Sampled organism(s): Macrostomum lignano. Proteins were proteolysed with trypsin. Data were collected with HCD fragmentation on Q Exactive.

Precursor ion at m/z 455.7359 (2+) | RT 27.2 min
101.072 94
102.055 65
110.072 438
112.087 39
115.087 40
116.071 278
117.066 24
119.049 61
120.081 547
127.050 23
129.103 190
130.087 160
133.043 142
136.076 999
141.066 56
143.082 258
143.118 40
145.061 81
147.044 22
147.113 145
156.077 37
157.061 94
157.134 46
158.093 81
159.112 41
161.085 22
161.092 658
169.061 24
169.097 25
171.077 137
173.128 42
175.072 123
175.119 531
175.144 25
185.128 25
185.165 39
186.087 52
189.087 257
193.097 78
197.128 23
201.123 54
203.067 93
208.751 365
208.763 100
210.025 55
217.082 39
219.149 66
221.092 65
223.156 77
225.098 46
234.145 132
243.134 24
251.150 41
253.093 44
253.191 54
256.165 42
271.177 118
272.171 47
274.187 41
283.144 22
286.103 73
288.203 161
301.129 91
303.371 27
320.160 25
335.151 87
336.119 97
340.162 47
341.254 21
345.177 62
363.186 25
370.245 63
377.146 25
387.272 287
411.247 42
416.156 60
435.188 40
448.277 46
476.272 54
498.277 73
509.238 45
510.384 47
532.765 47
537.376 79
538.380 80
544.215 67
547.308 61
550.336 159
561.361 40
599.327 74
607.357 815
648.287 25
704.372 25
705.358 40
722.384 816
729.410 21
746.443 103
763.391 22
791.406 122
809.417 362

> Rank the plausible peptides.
{"TSDGYVLR": "near certain, 99%"}

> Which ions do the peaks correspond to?
m/z 175.119: y1
m/z 288.203: y2
m/z 387.272: y3
m/z 550.336: y4
m/z 607.357: y5
m/z 722.384: y6
m/z 809.417: y7
m/z 189.087: b2
m/z 158.093: y1-NH3
m/z 271.177: y2-NH3
m/z 370.245: y3-NH3
m/z 704.372: y6-H2O
m/z 705.358: y6-NH3
m/z 791.406: y7-H2O
m/z 171.077: b2-H2O
m/z 286.103: b3-H2O
m/z 161.092: a2
m/z 175.072: int(SD-CO)
m/z 193.097: int(GY-CO)
m/z 203.067: int(SD)
m/z 221.092: int(GY)
m/z 320.160: int(GYV)
m/z 336.119: int(DGY)
m/z 435.188: int(DGYV)
m/z 112.087: imm(R-NH3)
m/z 136.076: imm(Y)

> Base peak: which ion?
m/z 136.076 = imm(Y); the immonium ion of tyrosine.